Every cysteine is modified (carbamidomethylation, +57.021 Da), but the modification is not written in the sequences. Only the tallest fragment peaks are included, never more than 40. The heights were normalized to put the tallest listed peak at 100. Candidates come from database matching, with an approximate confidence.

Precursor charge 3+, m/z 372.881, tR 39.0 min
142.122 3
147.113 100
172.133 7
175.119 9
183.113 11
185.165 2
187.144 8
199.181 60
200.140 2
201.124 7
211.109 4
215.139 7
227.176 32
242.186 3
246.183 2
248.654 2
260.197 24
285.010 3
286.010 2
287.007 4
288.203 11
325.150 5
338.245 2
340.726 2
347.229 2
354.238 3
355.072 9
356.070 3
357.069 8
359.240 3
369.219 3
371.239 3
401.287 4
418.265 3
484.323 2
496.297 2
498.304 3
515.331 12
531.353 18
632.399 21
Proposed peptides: {"HEQLLHLAR": 0.90}
Elemental formula: C49H81N17O13
Monoisotopic mass: 1115.6200 Da
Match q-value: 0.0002
From protein: Proline dehydrogenase 1, mitochondrial (PRODH, Q148G5)
Location: 89-97
Organism: Bos taurus
Measured neutral mass: 1115.621 Da
Peak labels: 175.12 y1, 248.65 y4 2+, 359.24 y3, 496.30 y4

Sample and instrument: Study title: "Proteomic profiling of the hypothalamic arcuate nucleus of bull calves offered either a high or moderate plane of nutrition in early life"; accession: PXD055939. Organism(s): Bos taurus. The sample: material: hypothalamic arcuate nucleus. Enzyme: trypsin. Precursors were fragmented using HCD; instrument: Q Exactive HF.